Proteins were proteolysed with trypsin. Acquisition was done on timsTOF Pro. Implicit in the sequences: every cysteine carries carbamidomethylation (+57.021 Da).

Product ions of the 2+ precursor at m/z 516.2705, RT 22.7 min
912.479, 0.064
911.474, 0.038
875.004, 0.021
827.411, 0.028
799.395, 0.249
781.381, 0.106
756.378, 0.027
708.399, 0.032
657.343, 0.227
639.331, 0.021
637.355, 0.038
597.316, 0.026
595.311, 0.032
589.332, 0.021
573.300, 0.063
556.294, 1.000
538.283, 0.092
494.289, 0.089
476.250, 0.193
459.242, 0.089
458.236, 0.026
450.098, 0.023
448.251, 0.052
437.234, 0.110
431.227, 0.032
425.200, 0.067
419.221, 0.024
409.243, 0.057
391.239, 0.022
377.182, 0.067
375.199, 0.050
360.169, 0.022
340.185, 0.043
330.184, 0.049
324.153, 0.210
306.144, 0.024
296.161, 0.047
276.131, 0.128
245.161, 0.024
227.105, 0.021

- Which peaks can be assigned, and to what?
  459.242 [y4]; 556.294 [y5 +P]; 657.343 [y6 +T]; 276.131 [b3 +GFA]; 375.199 [b4 +V]; 476.250 [b5 +T]; 573.300 [b6 +P]; 799.395 [b8 +PE]; 912.479 [b9 +L]; 538.283 [y5-H2O]; 639.331 [y6-H2O]; 458.236 [b5-H2O]; 781.381 [b8-H2O]; 448.251 [a5]; 296.161 [int TPP]; 306.144 [int PPE-H2O]; 324.153 [int PPE]; 340.185 [int PEL]; 425.200 [int TPPE]; 437.234 [int PPEL]

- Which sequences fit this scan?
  {"GFAVTPPELT": "99%"}

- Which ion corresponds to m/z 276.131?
  The m/z 276.131 peak is b3, meaning the first 3 residues (GFA), charge 1+.

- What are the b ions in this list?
  b3, b4, b5, b6, b8 and b9.

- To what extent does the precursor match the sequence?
  The calculated m/z is 516.2740, so the error is -6.8 ppm.

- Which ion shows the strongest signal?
  The peak at m/z 556.294 is y5: the last 5 residues (PPELT), charge 1+.